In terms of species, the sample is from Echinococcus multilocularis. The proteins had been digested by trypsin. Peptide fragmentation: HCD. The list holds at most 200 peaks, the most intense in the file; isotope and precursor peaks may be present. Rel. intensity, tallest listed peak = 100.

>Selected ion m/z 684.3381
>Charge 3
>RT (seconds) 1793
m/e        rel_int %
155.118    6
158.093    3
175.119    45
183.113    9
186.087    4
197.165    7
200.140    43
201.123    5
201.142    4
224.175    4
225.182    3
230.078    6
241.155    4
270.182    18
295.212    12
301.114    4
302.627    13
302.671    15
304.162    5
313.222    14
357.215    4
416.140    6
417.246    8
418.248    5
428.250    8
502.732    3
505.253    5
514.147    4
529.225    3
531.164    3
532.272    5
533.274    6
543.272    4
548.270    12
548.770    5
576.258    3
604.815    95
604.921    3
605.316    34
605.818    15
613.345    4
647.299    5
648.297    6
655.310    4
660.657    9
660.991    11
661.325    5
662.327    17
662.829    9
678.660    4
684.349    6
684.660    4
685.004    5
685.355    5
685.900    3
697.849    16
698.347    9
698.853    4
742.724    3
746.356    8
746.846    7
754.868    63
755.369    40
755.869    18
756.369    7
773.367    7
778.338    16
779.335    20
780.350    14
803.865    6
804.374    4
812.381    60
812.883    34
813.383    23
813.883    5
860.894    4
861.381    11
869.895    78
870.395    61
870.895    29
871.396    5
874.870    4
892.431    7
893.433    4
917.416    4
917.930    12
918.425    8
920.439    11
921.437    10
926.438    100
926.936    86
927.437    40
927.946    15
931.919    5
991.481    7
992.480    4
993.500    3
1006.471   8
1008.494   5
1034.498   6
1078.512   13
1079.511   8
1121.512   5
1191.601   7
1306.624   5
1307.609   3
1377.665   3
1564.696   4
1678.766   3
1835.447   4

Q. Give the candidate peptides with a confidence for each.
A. {"AKLDDNADLSAFC[+57.0215]GRLER": "99%"}

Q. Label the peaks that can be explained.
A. 158.093 -> y1-NH3 | 175.119 -> y1 | 183.113 -> b2-NH3 | 186.087 -> internal-NA | 200.140 -> b2 | 201.123 -> internal-LS | 201.142 -> b2 13C | 230.078 -> internal-DN | 295.212 -> b3-H2O | 301.114 -> internal-DNA | 304.162 -> y2 | 313.222 -> b3 | 357.215 -> internal-KLD | 416.140 -> internal-DDNA | 417.246 -> y3 | 418.248 -> y3 13C | 428.250 -> b4 | 543.272 -> b5 | 548.270 -> y9++ | 548.770 -> y9++ 13C | 604.815 -> y10++ | 605.316 -> y10++ 13C | 605.818 -> y10++ 13C2 | 613.345 -> y5-NH3 | 660.657 -> y17+++ | 660.991 -> y17+++ 13C | 661.325 -> y17+++ 13C2 | 662.327 -> y11++ | 662.829 -> y11++ 13C | 678.660 -> prec-NH3+++ | 697.849 -> y12++ | 698.347 -> y12++ 13C | 698.853 -> y12++ 13C2 | 746.356 -> y13-NH3++ | 754.868 -> y13++ | 755.369 -> y13++ 13C | 755.869 -> y13++ 13C2 | 756.369 -> y13++ 13C3 | 773.367 -> y6-NH3 | 803.865 -> y14-NH3++ | 812.381 -> y14++ | 812.883 -> y14++ 13C | 813.383 -> y14++ 13C2 | 813.883 -> y14++ 13C3 | 860.894 -> y15-H2O++ | 861.381 -> y15-NH3++ | 869.895 -> y15++ | 870.395 -> y15++ 13C | 870.895 -> y15++ 13C2 | 871.396 -> y15++ 13C3 | 917.930 -> y16-NH3++ | 918.425 -> y16-NH3++ 13C | 920.439 -> y7-NH3 | 921.437 -> y7-NH3 13C | 926.438 -> y16++ | 926.936 -> y16++ 13C | 927.437 -> y16++ 13C2 | 927.946 -> y16++ 13C3 | 991.481 -> y8-NH3 | 992.480 -> y8-NH3 13C | 1078.512 -> y9-NH3 | 1079.511 -> y9-NH3 13C | 1191.601 -> y10-NH3 | 1306.624 -> y11-NH3 | 1377.665 -> y12-NH3